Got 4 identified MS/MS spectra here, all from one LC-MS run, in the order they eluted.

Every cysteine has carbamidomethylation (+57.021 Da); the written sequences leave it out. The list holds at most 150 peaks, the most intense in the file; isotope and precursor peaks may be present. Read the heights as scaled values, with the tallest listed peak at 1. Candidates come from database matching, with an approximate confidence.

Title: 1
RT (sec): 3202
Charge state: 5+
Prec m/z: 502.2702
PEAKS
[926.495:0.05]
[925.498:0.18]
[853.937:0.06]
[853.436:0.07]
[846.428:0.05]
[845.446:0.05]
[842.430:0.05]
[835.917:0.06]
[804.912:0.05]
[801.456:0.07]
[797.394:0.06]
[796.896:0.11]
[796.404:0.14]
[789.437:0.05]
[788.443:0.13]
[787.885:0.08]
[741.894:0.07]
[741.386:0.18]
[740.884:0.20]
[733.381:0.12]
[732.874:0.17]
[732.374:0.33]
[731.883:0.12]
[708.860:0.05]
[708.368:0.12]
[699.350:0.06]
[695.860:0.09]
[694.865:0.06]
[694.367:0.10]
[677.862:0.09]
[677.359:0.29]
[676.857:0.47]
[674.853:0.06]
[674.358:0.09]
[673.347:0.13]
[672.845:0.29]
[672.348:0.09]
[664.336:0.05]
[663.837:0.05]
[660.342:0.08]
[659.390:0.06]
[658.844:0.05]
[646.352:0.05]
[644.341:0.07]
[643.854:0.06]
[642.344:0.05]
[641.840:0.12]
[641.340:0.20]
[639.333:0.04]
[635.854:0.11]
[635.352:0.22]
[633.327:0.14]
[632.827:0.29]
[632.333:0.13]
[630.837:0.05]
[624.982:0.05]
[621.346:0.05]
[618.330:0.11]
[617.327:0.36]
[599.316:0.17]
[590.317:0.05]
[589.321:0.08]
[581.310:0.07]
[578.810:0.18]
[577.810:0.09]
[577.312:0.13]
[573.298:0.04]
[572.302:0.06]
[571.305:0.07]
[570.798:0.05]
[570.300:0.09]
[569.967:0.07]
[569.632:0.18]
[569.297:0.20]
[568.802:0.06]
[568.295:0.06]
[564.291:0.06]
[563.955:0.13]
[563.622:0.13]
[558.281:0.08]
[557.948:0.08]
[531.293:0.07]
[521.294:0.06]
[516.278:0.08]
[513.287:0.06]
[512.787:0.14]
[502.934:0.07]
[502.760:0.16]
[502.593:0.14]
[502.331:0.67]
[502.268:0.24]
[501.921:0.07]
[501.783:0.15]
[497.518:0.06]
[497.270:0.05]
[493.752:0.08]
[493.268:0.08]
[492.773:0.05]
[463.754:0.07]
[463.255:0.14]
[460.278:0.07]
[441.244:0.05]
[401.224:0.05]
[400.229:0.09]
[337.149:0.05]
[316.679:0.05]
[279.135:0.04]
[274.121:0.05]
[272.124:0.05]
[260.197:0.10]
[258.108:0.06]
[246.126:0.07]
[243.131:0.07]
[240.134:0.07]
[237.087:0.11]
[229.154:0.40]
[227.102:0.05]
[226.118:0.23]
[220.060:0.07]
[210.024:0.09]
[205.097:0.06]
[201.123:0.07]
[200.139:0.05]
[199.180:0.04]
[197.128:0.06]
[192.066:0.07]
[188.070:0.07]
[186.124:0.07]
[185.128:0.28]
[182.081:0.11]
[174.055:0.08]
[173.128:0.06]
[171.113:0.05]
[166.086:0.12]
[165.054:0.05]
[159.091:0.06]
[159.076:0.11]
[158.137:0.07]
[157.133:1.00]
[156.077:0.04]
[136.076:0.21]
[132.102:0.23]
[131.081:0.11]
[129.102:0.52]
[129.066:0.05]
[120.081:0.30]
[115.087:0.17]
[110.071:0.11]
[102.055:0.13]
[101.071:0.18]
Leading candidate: AIGTGKTATPQQAQEVHEKLRGW selected as M+1
Reliability: 0.99
Monoisotopic mass: 2505.3088 Da | Explained intensity: 40% | Neutral mass: 2506.315 Da (M+1 peak)
Fragment annotation:
101.071	Q immonium
102.055	E immonium
110.071	H immonium
157.133	a(2)
158.137	a(2) M+1
159.091	W immonium
185.128	b(2)
205.097	y(1)
401.224	b(9)++
441.244	b(10)-NH3++
463.255	y(7)++
463.754	y(7)++ M+1
512.787	y(8)++
513.287	y(8)++ M+1
568.295	y(9)-H2O++
568.802	y(9)-H2O++ M+1
569.297	y(14)+++
569.632	y(14)+++ M+1
569.967	y(14)+++ M+2
570.300	y(14)+++ M+3
577.312	y(9)++
577.810	y(9)++ M+1
632.333	y(10)-H2O++
632.827	y(10)-NH3++
633.327	y(10)-NH3++ M+1
641.340	y(10)++
641.840	y(10)++ M+1
642.344	y(10)++ M+2
659.390	y(5)
660.342	y(17)+++
676.857	y(11)++
677.359	y(11)++ M+1
677.862	y(11)++ M+2
731.883	y(12)-H2O++
732.374	y(12)-NH3++
732.874	y(12)-NH3++ M+1
733.381	y(12)-NH3++ M+2
740.884	y(12)++
741.386	y(12)++ M+1
741.894	y(12)++ M+2
788.443	y(6)
796.404	y(13)-NH3++
801.456	b(9)
804.912	y(13)++
853.436	y(14)++
853.937	y(14)++ M+1
925.498	y(7)
926.495	y(7) M+1

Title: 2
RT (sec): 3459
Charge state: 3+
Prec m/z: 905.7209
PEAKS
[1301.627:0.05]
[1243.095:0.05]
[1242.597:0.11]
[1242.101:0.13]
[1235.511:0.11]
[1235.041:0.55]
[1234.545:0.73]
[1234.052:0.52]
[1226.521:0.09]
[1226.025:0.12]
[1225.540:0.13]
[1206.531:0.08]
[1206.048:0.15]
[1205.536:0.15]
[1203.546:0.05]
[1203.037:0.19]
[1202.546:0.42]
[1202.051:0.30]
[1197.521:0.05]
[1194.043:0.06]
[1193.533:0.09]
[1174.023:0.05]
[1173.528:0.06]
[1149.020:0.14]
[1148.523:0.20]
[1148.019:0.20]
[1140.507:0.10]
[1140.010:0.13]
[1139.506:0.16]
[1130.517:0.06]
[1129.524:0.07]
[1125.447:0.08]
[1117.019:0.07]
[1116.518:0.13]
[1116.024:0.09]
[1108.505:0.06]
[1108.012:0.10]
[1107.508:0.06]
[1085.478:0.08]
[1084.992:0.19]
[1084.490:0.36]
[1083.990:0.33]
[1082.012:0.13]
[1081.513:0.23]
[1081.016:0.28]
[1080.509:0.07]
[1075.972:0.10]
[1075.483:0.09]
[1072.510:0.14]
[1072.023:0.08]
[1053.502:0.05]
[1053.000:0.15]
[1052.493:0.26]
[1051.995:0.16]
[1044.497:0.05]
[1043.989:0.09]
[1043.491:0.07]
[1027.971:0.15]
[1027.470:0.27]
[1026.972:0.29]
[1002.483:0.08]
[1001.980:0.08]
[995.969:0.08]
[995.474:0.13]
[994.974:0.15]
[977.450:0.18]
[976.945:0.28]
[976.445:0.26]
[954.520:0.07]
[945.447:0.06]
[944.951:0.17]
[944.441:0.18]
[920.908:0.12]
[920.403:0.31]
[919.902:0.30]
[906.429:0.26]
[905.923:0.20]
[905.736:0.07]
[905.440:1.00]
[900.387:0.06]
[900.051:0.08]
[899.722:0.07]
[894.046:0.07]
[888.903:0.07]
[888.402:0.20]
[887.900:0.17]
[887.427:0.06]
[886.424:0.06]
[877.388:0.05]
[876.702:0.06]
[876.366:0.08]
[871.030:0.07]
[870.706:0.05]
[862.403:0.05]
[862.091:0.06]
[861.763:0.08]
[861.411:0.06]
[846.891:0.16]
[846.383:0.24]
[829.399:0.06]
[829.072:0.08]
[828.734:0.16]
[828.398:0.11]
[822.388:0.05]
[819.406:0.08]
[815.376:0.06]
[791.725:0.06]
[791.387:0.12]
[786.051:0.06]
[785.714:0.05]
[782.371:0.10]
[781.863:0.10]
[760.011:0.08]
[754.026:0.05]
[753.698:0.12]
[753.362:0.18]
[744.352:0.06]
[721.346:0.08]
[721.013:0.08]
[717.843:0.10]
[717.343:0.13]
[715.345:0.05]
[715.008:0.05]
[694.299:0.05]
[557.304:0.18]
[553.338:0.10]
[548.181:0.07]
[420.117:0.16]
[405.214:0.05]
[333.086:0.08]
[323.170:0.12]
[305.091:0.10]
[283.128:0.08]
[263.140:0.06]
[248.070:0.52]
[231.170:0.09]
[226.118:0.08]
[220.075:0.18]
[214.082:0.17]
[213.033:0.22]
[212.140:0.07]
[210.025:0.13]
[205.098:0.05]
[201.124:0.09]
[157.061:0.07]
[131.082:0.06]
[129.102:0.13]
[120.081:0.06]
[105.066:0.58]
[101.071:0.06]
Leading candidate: SCGDQNTLM[Oxidation]EESAEQAQRRDEML selected as M+1
Reliability: 0.99
Monoisotopic mass: 2713.1378 Da | Explained intensity: 55% | Neutral mass: 2714.141 Da (M+1 peak)
Fragment annotation:
101.071	Q immonium
220.075	a(2)
248.070	b(2)
263.140	y(2)
305.091	b(3)
333.086	int. CGD
420.117	b(4)
548.181	b(5)
717.343	y(12)++
717.843	y(12)++ M+1
781.863	y(13)++
782.371	y(13)++ M+1
819.406	y(6)
846.383	y(14)++
846.891	y(14)++ M+1
887.900	y(15)-CH4SO++
888.402	y(15)-CH4SO++ M+1
888.903	y(15)-CH4SO++ M+2
919.902	y(15)++
920.403	y(15)++ M+1
920.908	y(15)++ M+2
944.441	y(16)-CH4SO++
944.951	y(16)-CH4SO++ M+1
945.447	y(16)-CH4SO++ M+2
976.445	y(16)++
976.945	y(16)++ M+1
977.450	y(16)++ M+2
994.974	y(17)-CH4SO++
995.474	y(17)-CH4SO++ M+1
995.969	y(17)-CH4SO++ M+2
1026.972	y(17)++
1027.470	y(17)++ M+1
1027.971	y(17)++ M+2
1051.995	y(18)-CH4SO++
1052.493	y(18)-CH4SO++ M+1
1053.000	y(18)-CH4SO++ M+2
1053.502	y(18)-CH4SO++ M+3
1075.483	y(18)-NH3++
1083.990	y(18)++
1084.490	y(18)++ M+1
1084.992	y(18)++ M+2
1116.024	y(19)-CH4SO++
1116.518	y(19)-CH4SO++ M+1
1117.019	y(19)-CH4SO++ M+2
1139.506	y(19)-NH3++
1140.010	y(19)-NH3++ M+1
1140.507	y(19)-NH3++ M+2
1148.019	y(19)++
1148.523	y(19)++ M+1
1149.020	y(19)++ M+2
1173.528	y(20)-CH4SO++
1174.023	y(20)-CH4SO++ M+1
1202.051	y(21)-CH4SO++
1202.546	y(21)-CH4SO++ M+1
1203.037	y(21)-CH4SO++ M+2
1203.546	y(21)-CH4SO++ M+3
1205.536	y(20)++
1206.048	y(20)++ M+1
1225.540	y(21)-NH3++
1234.052	y(21)++
1234.545	y(21)++ M+1
1235.041	y(21)++ M+2

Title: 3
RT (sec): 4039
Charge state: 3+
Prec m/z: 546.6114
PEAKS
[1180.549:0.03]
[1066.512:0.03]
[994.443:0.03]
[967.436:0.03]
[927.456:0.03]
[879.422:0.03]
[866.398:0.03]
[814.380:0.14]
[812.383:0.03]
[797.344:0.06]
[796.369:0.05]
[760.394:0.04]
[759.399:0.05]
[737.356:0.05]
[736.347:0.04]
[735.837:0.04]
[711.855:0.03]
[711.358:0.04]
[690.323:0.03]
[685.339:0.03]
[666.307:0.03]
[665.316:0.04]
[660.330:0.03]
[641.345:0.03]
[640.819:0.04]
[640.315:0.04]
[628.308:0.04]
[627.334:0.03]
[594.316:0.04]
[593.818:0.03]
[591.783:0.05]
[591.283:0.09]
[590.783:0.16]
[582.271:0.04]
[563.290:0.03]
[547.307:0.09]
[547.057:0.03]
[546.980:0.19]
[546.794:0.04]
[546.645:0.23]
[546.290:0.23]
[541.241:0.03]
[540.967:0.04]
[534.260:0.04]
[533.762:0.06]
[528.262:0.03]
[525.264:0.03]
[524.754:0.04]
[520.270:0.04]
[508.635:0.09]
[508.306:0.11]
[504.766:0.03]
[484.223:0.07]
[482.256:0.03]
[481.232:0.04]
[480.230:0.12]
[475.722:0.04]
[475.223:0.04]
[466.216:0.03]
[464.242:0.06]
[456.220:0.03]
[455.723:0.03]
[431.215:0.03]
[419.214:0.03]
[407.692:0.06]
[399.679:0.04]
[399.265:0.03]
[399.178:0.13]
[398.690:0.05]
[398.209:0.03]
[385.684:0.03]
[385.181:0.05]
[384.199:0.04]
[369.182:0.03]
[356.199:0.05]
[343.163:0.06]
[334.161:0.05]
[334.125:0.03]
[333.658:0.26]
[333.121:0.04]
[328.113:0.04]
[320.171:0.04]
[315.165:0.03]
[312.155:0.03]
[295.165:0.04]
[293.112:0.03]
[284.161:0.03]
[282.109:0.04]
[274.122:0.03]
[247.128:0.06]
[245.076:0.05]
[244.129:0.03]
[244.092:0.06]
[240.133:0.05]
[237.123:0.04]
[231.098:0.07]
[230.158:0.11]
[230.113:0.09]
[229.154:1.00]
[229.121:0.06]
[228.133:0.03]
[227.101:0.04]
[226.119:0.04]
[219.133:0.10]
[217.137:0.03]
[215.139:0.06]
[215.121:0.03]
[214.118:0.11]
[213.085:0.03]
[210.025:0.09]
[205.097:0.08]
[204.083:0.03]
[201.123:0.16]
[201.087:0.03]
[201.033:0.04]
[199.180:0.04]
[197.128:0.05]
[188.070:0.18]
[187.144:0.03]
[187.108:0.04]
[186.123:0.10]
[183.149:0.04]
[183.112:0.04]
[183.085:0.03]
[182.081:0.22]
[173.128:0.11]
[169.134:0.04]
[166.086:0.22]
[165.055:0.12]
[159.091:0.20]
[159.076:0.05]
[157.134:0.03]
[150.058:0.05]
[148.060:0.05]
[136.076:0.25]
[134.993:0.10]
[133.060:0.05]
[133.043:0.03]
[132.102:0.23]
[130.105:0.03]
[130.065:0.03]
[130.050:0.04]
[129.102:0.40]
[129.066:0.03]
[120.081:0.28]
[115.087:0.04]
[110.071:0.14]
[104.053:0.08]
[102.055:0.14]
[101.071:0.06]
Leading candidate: HKDQLDETVNVEPL selected as M+1
Reliability: 0.98
Monoisotopic mass: 1635.8104 Da | Explained intensity: 25% | Neutral mass: 1636.812 Da (M+1 peak)
Fragment annotation:
101.071	Q immonium
102.055	E immonium
110.071	H immonium
132.102	y(1)
229.154	y(2)
230.158	y(2) M+1
315.165	int. TVN
343.163	int. NVE
369.182	b(6)++
475.223	b(8)-H2O++
475.722	b(8)-H2O++ M+1
484.223	b(8)++
524.754	b(9)-H2O++
533.762	b(9)++
534.260	b(9)++ M+1
582.271	b(10)-NH3++
590.783	b(10)++
591.283	b(10)++ M+1
591.783	b(10)++ M+2
640.315	b(11)++
640.819	b(11)++ M+1
737.356	b(6)
866.398	b(7)
967.436	b(8)
1066.512	b(9)
1180.549	b(10)

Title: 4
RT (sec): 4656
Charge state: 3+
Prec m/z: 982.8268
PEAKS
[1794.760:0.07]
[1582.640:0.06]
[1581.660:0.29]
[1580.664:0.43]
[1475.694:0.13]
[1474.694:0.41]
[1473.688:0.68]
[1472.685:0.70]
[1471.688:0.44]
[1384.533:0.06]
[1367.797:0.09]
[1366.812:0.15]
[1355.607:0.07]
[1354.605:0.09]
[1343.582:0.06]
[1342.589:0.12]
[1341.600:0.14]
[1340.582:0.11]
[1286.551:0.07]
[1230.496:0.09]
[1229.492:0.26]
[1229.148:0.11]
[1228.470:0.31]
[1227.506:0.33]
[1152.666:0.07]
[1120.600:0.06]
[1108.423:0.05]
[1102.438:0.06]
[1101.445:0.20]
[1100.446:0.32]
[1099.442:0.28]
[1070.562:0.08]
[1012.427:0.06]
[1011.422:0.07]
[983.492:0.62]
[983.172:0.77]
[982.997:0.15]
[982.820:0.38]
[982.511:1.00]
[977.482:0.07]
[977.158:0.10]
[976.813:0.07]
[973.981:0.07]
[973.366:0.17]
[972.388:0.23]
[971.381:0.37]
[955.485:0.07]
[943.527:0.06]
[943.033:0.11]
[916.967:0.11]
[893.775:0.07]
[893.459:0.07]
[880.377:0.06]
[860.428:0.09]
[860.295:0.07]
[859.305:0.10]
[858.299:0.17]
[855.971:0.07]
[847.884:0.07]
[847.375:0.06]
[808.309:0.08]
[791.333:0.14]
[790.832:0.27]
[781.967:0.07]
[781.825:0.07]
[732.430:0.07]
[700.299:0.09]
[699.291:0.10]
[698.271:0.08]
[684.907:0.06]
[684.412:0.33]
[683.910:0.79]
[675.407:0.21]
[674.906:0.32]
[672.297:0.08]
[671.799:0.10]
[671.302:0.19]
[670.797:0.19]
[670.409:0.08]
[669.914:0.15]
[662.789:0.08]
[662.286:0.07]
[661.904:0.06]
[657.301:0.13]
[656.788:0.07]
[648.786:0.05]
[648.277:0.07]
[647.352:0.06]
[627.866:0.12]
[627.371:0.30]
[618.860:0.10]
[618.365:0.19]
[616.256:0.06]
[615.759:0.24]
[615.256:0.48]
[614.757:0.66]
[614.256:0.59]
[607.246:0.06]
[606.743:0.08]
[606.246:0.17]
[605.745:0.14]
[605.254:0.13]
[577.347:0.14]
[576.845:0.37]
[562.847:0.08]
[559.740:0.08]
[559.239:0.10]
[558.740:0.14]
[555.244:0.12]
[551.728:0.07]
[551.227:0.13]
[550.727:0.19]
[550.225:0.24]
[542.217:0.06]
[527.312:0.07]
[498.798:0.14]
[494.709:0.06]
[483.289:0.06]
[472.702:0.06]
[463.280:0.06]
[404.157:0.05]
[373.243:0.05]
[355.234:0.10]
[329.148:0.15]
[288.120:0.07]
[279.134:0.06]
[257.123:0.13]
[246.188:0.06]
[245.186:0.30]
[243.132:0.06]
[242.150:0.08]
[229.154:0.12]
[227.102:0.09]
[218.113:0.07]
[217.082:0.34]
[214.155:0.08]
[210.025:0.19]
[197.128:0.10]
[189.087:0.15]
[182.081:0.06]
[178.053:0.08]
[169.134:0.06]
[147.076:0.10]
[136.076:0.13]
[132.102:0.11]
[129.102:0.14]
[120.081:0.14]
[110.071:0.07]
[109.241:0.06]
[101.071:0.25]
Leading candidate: IRAKKDNVAGVTLPVFEHYHEGTDSY
Reliability: 0.90
Monoisotopic mass: 2945.4672 Da | Explained intensity: 26% | Neutral mass: 2945.459 Da | Termini: one end was not made by the enzyme
Fragment annotation:
110.071	H immonium
120.081	F immonium
136.076	Y immonium
182.081	y(1)
288.120	int. EGT
463.280	b(8)++
498.798	b(9)++
527.312	b(10)++
542.217	y(5)
576.845	b(11)++
577.347	b(11)++ M+1
618.365	b(12)-H2O++
627.371	b(12)++
674.906	b(13)-H2O++
675.407	b(13)-H2O++ M+1
683.910	b(13)++
684.412	b(13)++ M+1
684.907	b(13)++ M+2
732.430	b(14)++
781.825	y(13)-H2O++
781.967	b(15)++
790.832	y(13)++
791.333	y(13)++ M+1
808.309	y(7)
847.375	y(14)++
847.884	y(14)++ M+1
971.381	y(8)
972.388	y(8) M+1
976.813	precursor-H2O+++
982.820	precursor+++
1108.423	y(9)
1152.666	b(11)
1366.812	b(13)
1384.533	y(11)
1580.664	y(13)
1581.660	y(13) M+1
1794.760	y(15)

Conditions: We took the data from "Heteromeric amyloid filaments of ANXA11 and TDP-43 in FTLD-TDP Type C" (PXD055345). Derived from Homo sapiens. The proteins were cleaved with chymotrypsin. The instrument was Q Exactive Plus, and the fragmentation method was HCD.